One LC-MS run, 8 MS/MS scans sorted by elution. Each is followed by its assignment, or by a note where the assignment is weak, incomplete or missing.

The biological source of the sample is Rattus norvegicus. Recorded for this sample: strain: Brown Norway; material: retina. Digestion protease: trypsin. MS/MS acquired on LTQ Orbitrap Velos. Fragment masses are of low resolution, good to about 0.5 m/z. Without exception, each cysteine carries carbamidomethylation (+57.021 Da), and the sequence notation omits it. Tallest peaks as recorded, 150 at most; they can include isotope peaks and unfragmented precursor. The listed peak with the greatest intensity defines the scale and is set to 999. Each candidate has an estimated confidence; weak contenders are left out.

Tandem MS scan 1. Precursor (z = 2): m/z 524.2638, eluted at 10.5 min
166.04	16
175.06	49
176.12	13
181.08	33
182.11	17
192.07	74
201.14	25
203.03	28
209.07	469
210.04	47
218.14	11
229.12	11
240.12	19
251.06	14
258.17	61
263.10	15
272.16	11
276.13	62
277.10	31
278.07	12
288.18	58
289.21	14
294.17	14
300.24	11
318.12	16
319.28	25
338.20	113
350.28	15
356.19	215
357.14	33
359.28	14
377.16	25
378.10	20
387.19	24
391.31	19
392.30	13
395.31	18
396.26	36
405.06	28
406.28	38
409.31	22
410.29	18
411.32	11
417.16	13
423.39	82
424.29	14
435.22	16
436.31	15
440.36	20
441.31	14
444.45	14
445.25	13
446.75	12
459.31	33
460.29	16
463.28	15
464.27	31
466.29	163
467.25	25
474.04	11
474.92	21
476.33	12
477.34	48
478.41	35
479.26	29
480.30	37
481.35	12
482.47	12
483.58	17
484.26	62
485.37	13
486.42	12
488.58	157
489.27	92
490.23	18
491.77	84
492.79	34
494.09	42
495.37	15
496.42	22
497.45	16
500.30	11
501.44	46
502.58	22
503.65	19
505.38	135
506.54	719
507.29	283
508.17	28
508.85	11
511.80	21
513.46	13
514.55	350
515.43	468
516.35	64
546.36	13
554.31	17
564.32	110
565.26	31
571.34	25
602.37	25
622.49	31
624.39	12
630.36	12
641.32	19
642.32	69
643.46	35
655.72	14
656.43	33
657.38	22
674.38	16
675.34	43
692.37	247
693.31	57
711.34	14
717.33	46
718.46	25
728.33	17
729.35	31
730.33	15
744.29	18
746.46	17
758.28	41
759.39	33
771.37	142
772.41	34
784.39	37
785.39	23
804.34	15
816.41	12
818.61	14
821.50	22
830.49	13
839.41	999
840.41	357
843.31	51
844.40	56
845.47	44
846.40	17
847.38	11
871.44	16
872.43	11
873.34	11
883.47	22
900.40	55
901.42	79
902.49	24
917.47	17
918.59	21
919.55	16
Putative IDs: {"AHFQSASTAK": "99%"}
Modifications: none
Mass error: -1.4 ppm
Bonds covered: 8 of 9
Labelled peaks: y8 = 839.41, b2 = 209.07, precursor-H2O^2 = 515.43, y8 isotope = 840.41, y7 = 692.37, b3 = 356.19, b4-H2O = 466.29, y9^2 = 488.58, b3-H2O = 338.20, y6 = 564.32, b9 = 901.42, b6 = 642.32, b4 = 484.26, y7 isotope = 693.31, y5 = 477.34, y7-NH3 = 675.34, y4 = 406.28, b6 isotope = 643.46, a2 = 181.08, y5-H2O = 459.31, b3 isotope = 357.14, y6 isotope = 565.26, b7 = 729.35, b5 = 571.34, y2-NH3 = 201.14, y3 = 319.28, b9 isotope = 902.49, y8-H2O = 821.50, b9-H2O = 883.47, b7 isotope = 730.33, b4 isotope = 485.37

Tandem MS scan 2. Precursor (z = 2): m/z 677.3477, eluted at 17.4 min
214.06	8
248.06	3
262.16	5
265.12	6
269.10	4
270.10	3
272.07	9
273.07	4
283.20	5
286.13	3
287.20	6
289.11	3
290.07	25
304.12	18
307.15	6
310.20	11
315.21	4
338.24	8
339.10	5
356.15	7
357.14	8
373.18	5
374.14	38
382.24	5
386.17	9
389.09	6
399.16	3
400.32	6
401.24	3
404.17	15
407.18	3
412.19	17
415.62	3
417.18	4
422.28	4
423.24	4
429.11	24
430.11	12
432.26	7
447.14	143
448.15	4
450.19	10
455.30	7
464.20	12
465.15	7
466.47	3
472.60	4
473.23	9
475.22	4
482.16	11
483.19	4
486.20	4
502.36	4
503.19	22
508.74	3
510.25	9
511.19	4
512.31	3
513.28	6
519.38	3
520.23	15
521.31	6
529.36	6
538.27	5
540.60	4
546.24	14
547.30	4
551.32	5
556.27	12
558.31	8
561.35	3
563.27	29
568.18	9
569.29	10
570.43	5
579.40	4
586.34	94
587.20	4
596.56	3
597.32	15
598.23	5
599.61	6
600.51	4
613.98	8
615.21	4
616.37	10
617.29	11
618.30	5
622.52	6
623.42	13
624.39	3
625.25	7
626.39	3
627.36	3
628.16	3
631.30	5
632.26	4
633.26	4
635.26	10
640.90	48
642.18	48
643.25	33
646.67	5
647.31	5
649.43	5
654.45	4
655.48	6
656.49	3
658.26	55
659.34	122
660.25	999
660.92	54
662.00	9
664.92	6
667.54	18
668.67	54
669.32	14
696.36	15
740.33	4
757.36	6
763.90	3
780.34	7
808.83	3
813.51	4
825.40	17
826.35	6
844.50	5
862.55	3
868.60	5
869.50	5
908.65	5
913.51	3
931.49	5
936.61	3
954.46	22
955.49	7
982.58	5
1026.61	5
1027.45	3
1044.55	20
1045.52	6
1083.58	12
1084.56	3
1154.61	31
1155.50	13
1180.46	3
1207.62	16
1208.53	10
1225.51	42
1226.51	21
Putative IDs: {"KAAEEEVSSLYK": "90%"}
Modifications: none
Mass error: -1.1 ppm
Bonds covered: 5 of 11
Labelled peaks: b6 = 658.26, y11 = 1225.51, y10 = 1154.61, y8 = 954.46, y11 isotope = 1226.51, b10 = 1044.55, y10 isotope = 1155.50, y8 isotope = 955.49, b10 isotope = 1045.52

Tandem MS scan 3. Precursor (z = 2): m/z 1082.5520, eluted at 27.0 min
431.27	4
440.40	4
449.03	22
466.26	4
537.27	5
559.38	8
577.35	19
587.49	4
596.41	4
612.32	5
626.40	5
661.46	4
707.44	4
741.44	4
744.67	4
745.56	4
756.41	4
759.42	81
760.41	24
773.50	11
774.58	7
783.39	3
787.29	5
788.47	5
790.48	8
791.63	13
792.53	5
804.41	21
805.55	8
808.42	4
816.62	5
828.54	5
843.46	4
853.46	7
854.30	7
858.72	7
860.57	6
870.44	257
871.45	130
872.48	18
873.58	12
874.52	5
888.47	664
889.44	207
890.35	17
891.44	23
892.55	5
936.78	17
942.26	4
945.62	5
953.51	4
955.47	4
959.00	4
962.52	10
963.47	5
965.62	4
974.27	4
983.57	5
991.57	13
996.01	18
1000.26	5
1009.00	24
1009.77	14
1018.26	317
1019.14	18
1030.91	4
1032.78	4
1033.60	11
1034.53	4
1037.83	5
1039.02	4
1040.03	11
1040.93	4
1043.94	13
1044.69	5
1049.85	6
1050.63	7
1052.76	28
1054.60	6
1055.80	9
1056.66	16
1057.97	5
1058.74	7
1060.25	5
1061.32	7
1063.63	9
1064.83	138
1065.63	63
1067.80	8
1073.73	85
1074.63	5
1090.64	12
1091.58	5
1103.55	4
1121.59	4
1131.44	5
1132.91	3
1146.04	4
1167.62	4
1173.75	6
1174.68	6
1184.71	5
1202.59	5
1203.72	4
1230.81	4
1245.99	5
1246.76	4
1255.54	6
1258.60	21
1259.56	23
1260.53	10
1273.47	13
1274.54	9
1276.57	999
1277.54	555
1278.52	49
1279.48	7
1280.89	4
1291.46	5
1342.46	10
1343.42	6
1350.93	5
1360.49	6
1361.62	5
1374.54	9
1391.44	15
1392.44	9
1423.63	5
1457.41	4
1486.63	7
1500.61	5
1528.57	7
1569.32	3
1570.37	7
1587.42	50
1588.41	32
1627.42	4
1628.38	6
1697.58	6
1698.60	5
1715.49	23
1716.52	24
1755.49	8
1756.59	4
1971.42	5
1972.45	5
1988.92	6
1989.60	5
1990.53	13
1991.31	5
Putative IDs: {"EYRKPVDWGAASPAVQSFR": "99%"}
Modifications: none
Mass error: +1.5 ppm
Bonds covered: 5 of 18
Source protein: Gamma-crystallin S (Crygs, P0C5E9)
Location: 156-174
Organism: Rattus norvegicus
Labelled peaks: y12 = 1276.57, b7 = 888.47, y12 isotope = 1277.54, y18^2 = 1018.26, b7-H2O = 870.44, b7 isotope = 889.44, precursor-H2O^2 = 1073.73, y18-H2O^2 = 1009.00, y12-NH3 = 1259.56, y8 = 891.44, b3 = 449.03, y7 = 804.41, y12-H2O = 1258.60, y12-NH3 isotope = 1260.53, y7 isotope = 805.55, y8 isotope = 892.55

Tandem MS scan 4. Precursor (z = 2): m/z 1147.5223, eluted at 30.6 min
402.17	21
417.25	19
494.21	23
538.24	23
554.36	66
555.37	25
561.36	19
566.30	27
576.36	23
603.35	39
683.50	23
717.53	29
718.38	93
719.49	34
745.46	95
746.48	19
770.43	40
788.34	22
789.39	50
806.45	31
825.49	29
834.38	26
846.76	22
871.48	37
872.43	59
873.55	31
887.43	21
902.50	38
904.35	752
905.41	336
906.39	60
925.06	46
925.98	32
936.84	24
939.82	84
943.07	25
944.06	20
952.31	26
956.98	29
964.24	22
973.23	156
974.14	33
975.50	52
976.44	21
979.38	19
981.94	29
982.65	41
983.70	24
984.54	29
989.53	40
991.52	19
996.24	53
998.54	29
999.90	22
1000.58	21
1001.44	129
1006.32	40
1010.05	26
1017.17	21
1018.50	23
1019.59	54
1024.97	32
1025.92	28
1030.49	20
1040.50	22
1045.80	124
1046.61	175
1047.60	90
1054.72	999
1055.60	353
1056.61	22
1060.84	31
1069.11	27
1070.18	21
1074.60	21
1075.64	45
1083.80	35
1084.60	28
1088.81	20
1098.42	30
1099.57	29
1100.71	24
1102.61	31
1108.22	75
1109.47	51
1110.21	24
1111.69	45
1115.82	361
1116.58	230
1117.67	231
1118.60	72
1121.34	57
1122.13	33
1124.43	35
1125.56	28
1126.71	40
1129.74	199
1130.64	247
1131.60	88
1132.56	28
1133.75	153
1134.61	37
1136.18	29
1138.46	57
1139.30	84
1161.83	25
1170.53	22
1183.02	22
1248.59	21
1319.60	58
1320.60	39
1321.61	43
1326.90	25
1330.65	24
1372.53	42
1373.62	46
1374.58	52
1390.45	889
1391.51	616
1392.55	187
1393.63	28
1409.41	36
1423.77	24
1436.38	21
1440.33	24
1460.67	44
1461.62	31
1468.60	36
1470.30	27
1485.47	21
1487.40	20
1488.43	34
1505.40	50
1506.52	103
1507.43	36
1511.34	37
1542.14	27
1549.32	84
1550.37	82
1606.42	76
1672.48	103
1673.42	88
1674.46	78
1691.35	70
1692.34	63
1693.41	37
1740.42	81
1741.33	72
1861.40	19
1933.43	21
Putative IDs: {"GEYPRWDAWSGSNAYHIER": "99%"}
Modifications: none
Mass error: -0.0 ppm
Bonds covered: 13 of 18
Source protein: Beta-crystallin A3 (Cryba1, P14881)
Location: 91-109
Organism: Rattus norvegicus
Labelled peaks: y17^2 = 1054.72, y12 = 1390.45, b7 = 904.35, y12 isotope = 1391.51, b7 isotope = 905.41, y9 = 1046.61, y16^2 = 973.23, y10 = 1133.75, b13 = 1506.52, y9 isotope = 1047.60, precursor-NH3^2 = 1139.30, b16^2 = 939.82, b15 = 1740.42, b15 isotope = 1741.33, y4 = 554.36, y11 = 1319.60, b12-H2O = 1374.58, b8 = 975.50, b6 = 789.39, y12-NH3 = 1373.62, y12-H2O = 1372.53, y8 = 989.53, y6-H2O = 770.43, y11 isotope = 1320.60, b5 = 603.35, y7 = 902.50, y10 isotope = 1134.61, b13 isotope = 1507.43, y4 isotope = 555.37, y6 = 788.34, b10 = 1248.59, b8 isotope = 976.44, b7-NH3 = 887.43, y3 = 417.25

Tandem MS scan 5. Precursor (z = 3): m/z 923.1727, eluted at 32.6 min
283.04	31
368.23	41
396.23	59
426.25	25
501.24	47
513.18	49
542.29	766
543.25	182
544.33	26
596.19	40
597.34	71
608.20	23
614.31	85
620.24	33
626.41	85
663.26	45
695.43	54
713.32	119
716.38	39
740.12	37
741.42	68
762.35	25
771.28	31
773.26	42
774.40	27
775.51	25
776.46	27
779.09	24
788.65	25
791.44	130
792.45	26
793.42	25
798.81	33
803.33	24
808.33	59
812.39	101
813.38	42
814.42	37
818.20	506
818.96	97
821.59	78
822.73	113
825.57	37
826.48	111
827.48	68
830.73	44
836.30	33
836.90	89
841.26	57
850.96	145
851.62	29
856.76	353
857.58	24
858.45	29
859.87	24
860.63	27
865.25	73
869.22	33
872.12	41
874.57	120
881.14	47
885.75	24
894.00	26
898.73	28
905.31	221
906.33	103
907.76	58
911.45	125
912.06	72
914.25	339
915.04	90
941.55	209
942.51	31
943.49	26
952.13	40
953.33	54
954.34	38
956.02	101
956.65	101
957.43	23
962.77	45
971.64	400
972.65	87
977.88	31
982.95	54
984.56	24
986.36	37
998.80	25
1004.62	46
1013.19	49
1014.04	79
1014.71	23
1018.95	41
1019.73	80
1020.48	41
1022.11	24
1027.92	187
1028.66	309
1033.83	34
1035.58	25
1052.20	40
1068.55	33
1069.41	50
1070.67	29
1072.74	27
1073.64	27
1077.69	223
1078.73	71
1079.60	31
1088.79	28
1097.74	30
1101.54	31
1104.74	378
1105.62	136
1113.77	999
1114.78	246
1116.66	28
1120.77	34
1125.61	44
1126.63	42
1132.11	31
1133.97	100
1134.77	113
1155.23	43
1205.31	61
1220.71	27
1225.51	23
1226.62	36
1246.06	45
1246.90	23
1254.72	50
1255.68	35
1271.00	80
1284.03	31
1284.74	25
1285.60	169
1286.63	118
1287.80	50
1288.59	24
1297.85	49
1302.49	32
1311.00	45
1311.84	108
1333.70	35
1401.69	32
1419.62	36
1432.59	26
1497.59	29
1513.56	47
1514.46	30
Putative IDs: {"EAATAVAVLLWAM(+15.99)VARAGGAGAGAAAGVLR": "55%", "something unlisted": "45%"}
Labelled peaks: y21^2 = 971.64, y28^3 = 856.76, y23^2 = 1077.69, b22^2 or y22^2 = 1027.92, a10 = 911.45, b8 or y17^2 = 713.32, b9 = 826.48, b7 = 614.31, b9 isotope = 827.48, y15 = 1254.72, b11 = 1125.61, y15 isotope = 1255.68

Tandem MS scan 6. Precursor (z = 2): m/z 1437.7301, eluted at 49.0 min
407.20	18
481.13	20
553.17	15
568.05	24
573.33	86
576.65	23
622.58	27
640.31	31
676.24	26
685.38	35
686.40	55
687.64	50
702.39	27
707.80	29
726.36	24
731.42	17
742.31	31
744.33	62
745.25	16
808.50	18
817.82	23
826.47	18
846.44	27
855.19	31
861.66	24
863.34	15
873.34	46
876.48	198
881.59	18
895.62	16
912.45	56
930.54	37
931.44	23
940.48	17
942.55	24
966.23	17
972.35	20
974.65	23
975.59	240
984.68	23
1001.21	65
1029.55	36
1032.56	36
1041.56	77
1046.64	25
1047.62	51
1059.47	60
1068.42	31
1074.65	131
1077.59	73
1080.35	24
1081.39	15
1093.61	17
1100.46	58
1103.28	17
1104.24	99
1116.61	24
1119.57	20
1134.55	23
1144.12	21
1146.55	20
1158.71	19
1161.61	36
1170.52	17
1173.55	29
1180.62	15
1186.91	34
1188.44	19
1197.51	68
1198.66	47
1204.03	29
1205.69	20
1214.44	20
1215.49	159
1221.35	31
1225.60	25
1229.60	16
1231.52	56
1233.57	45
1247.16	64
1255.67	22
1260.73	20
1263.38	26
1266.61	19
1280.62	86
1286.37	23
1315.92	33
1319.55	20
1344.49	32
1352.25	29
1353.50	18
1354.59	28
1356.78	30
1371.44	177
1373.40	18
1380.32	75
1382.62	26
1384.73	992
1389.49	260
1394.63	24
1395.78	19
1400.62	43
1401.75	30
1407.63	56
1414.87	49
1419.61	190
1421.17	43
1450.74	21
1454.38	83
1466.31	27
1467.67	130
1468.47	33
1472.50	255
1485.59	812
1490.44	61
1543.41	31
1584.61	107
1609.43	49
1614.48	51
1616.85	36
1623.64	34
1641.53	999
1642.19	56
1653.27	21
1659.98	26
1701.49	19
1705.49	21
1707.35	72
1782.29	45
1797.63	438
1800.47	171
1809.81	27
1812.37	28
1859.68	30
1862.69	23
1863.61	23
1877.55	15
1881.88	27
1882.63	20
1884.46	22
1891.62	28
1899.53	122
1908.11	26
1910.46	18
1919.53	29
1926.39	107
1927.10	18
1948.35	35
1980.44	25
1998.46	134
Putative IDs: {"SVGATDGSSWEGVGVTPNVVVSSELALTR": "99%"}
Modifications: none
Mass error: +1.7 ppm
Bonds covered: 12 of 28
Source protein: Retinol-binding protein 3 (Rbp3, G3V8Q4)
Location: 1195-1223
Organism: Rattus norvegicus
Labelled peaks: y16 = 1641.53, y13 = 1384.73, y14 = 1485.59, y18 = 1797.63, b15 = 1389.49, b16-H2O = 1472.50, y9 = 975.59, y8 = 876.48, b15-H2O = 1371.44, b19 = 1800.47, b13-H2O = 1215.49, y10 = 1074.65, y14-H2O = 1467.67, b20 = 1899.53, y15 = 1584.61, y5 = 573.33, y25^2 = 1280.62, b9-H2O = 744.33, b16 = 1490.44, b13 = 1233.57, y11 = 1173.55, b20-H2O = 1881.88, y6 = 702.39, b9-H2O isotope = 745.25

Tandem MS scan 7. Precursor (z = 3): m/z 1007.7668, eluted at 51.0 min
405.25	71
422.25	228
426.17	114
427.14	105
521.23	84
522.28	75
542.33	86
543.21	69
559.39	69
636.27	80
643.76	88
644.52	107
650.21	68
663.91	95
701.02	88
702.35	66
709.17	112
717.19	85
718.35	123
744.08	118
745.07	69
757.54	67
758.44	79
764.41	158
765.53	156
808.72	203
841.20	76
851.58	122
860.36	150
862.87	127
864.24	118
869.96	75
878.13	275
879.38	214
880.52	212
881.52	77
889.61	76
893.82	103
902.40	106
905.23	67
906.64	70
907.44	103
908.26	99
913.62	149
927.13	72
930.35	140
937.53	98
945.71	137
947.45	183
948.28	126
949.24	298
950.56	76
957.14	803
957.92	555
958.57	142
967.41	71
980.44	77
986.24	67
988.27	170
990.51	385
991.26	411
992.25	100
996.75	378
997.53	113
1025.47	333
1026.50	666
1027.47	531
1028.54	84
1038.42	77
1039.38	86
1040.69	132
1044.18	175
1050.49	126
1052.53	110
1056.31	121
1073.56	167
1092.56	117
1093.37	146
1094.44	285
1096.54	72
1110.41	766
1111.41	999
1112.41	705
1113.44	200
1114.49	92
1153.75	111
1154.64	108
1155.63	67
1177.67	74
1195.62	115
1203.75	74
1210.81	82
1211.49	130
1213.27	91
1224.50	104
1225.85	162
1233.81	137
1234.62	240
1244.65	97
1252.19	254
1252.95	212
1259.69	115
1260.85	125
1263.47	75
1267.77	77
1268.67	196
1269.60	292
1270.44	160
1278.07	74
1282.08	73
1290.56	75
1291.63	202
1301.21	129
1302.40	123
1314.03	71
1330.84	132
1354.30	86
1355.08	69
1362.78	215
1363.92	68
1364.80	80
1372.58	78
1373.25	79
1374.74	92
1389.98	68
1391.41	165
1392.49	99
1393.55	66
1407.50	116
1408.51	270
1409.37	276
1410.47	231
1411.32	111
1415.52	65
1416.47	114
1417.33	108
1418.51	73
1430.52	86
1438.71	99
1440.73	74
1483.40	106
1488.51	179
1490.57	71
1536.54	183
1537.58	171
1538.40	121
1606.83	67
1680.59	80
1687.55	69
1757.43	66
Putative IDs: {"QWEICDDYPSLQAM(+15.99)GWFNNEVGSMK": "99%"}
Modifications: oxidation on M14
Mass error: +0.2 ppm
Bonds covered: 15 of 24
Source protein: Beta-crystallin A3 (Cryba1, P14881)
Location: 138-162
Organism: Rattus norvegicus
Labelled peaks: b8 = 1110.41, y9 = 1025.47, y4 = 422.25, y11 = 1268.67, b7 = 947.45, y7 = 764.41, y8-H2O = 860.36, b8-NH3 = 1093.37, b7-NH3 = 930.35, y10 = 1211.49, b7 isotope = 948.28, y13^2 = 744.08, b11 = 1407.50, b3-H2O = 426.17, y23^2 = 1354.30, b5 = 717.19, y5 = 521.23, b23^2 = 1372.58, b19-H2O^2 = 1177.67, y4-NH3 = 405.25, y6 = 650.21, b13 = 1606.83, y12 = 1415.52

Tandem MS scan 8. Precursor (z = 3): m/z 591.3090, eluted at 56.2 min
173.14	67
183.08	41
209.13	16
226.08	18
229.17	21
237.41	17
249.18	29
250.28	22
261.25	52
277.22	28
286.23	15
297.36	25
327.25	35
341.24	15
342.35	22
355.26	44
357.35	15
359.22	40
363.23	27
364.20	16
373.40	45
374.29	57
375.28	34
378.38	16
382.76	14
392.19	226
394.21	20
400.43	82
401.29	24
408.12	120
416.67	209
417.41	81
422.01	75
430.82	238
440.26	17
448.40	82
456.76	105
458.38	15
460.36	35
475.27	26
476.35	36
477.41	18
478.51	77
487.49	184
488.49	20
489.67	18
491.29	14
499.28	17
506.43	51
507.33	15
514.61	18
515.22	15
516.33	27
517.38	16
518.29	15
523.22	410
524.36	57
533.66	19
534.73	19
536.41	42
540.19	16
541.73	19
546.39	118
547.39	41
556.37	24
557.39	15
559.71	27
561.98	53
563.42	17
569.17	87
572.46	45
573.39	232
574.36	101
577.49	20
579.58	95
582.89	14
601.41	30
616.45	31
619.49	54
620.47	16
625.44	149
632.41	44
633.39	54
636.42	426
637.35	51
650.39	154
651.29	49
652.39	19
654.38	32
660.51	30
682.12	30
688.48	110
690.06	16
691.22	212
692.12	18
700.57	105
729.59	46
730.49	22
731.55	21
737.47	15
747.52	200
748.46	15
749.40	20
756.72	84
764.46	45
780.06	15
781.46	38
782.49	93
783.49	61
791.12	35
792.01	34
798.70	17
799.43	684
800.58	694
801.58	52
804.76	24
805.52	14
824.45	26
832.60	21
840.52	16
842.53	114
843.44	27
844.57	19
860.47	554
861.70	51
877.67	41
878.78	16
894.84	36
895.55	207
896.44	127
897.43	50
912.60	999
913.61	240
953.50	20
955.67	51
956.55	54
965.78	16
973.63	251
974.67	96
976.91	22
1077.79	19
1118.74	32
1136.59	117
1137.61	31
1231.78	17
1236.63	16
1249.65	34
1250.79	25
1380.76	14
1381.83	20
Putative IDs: {"TASIYNPIIYIMMNK": "99%"}
Modifications: none
Mass error: +0.2 ppm
Bonds covered: 11 of 14
Source protein: Rhodopsin (Rho, P51489)
Location: 297-311
Organism: Rattus norvegicus
Labelled peaks: y7 = 912.60, y13^2 = 800.58, y6 = 799.43, b8 = 860.47, y5 = 636.42, y4 = 523.22, b9 = 973.63, y7 isotope = 913.61, b8^2 = 430.82, y3 = 392.19, b12^2 = 691.22, y7-NH3 = 895.55, b7 = 747.52, b9^2 = 487.49, b6 = 650.39, b11^2 = 625.44, y7-NH3 isotope = 896.44, b10 = 1136.59, b8-H2O = 842.53, y7^2 = 456.76, y11^2 = 700.57, b9 isotope = 974.67, y6-NH3 = 782.49, b10^2 = 569.17, b13^2 or y12^2 = 756.72, y6^2 = 400.43, b2 = 173.14, y6-NH3 isotope = 783.49, y4 isotope = 524.36, b6-NH3 = 633.39, y9^2 = 561.98, y2 = 261.25, y5 isotope = 637.35, b6 isotope = 651.29, b4 = 373.40, b6-H2O = 632.41, b4-H2O = 355.26, b5 = 536.41, y6-H2O = 781.46, b11 = 1249.65, b10 isotope = 1137.61, b8-H2O isotope = 843.44, b11 isotope = 1250.79, b7 isotope = 748.46